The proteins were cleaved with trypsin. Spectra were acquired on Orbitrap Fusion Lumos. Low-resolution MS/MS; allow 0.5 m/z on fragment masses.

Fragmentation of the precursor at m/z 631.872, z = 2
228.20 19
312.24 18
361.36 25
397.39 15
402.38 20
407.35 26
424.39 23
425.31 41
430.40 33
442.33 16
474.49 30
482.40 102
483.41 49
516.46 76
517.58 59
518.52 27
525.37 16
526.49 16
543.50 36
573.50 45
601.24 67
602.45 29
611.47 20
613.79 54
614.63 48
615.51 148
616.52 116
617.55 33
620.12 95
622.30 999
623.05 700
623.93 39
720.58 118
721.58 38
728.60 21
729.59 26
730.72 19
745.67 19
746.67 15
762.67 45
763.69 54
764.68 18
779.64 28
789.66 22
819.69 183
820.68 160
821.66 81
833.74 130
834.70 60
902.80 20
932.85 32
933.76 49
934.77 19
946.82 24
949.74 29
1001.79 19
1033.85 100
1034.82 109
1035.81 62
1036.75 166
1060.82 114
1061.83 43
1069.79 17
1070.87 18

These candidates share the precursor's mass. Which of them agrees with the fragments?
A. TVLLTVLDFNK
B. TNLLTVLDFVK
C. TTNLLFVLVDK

C, i.e. TTNLLFVLVDK. Count the b and y ions that match: 1 for A, 5 for B and 12 for C.

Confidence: very strong, 99%
Annotation: 361.36 -> y3, 402.38 -> a4, 430.40 -> b4, 474.49 -> y4, 543.50 -> b5, 573.50 -> y5, 720.58 -> y6, 721.58 -> y6 13C, 789.66 -> b7, 833.74 -> y7, 834.70 -> y7 13C, 902.80 -> b8, 946.82 -> y8, 1001.79 -> b9, 1060.82 -> y9, 1061.83 -> y9 13C